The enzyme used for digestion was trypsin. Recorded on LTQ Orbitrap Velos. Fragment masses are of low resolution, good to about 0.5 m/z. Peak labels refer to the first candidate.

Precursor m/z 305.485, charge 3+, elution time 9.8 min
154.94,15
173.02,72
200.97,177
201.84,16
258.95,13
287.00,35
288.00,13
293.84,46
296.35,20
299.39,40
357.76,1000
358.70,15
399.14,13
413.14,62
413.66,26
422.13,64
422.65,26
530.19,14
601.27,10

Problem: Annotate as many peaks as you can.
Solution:
m/z 530.19: y4
m/z 601.27: y5 +A
m/z 357.76: y6²⁺ +I
m/z 422.13: y7²⁺ +E
m/z 200.97: b2 +AE
m/z 413.14: y7-H2O²⁺
m/z 173.02: a2

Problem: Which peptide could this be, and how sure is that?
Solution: AEIAMHDK
How sure: confident, 98%

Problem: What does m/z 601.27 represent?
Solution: The ion at m/z 601.27 is y5, corresponding to the last 5 residues (AMHDK), charge 1+.

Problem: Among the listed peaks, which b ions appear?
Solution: b2.

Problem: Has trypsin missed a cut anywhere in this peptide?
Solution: It has none.